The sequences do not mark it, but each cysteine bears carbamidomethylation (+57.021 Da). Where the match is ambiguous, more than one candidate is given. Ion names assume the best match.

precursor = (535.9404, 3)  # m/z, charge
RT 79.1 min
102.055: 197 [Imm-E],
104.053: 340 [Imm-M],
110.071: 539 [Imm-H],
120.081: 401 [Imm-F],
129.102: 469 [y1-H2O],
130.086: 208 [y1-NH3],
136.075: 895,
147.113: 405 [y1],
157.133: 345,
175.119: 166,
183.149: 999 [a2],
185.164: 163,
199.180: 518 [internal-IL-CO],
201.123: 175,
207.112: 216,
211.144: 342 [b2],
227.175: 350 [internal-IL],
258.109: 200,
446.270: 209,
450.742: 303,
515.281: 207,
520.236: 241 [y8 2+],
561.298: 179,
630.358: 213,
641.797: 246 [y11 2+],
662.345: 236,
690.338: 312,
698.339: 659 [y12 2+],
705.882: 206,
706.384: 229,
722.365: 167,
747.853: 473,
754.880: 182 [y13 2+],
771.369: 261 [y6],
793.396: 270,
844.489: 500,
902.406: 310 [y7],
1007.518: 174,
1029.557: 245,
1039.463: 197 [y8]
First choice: PILATAHMFNFSEK
Certainty: confident, 99%
Molecular formula: C74H112N18O20S | Precursor mass error: -1.7 ppm | Measured neutral mass: 1604.799 Da | Specificity: one end was not made by the enzyme | Stretches of unproven order: A4-A6, F9-E13

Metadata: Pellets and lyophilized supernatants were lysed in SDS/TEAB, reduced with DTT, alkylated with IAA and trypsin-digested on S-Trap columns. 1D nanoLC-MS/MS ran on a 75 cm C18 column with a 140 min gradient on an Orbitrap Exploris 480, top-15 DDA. Protease: trypsin. Run on Orbitrap Exploris 480, fragmented with HCD.